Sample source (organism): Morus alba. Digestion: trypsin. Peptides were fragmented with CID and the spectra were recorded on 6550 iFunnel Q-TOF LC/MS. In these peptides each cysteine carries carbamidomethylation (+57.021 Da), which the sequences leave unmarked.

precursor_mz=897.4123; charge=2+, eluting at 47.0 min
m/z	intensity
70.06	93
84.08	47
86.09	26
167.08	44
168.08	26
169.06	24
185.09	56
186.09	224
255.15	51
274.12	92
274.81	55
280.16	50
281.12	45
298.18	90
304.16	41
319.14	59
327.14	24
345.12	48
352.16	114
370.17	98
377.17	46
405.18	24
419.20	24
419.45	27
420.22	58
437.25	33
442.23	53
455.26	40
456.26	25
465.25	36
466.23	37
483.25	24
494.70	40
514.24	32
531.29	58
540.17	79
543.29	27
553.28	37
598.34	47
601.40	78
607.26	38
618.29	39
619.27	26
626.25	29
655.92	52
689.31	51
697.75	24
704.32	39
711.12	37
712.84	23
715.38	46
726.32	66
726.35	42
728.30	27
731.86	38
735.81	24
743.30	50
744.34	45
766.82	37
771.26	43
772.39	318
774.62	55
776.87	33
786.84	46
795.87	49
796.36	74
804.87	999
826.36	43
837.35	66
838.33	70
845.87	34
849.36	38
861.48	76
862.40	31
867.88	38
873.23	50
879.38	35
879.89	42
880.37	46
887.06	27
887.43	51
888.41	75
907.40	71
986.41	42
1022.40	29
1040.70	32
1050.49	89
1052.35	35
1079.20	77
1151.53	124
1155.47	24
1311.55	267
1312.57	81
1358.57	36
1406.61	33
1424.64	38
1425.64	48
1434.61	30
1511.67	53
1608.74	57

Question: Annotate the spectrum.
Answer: {"y2 +ER": 304.16, "y4 +IN": 531.29, "y6 +PS": 715.38, "y7 +G": 772.39, "y8 +D": 887.43, "y9 +Y": 1050.49, "y10 +T": 1151.53, "y11 +C": 1311.55, "y12 +I": 1424.64, "y12^2": 712.84, "y13 +S": 1511.67, "y14 +P": 1608.74, "y14^2": 804.87, "b2 +AN": 186.09, "b4 +PS": 370.17, "b5 +I": 483.25, "b7 +CT": 744.34, "b8 +Y": 907.40, "y12-NH3^2": 704.32, "y14-H2O^2": 795.87, "y14-NH3^2": 796.36, "b2-H2O": 168.08, "b2-NH3": 169.06, "b4-H2O": 352.16, "b5-H2O": 465.25, "b5-NH3": 466.23, "b6-NH3": 626.25, "b7-H2O": 726.32, "a3": 255.15, "a5": 455.26, "parent-H2O^2": 888.41, "PS-H2O internal": 167.08, "PS internal": 185.09, "PSI internal": 298.18, "CTYD internal": 540.17, "imm. P": 70.06, "imm. L/I": 86.09, "y12 iso1": 1425.64}

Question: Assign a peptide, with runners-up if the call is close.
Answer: {"ANPSICTYDGPSINER": "99%"}

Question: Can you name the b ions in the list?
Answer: b2, b4, b5, b7 and b8.

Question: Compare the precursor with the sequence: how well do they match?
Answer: Calculation gives m/z 897.4098, hence an error of +2.8 ppm.

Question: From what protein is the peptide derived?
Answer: Stilbene synthase 6 (STS6, A0A1B2LQT2, Morus notabilis), residues 85 to 100.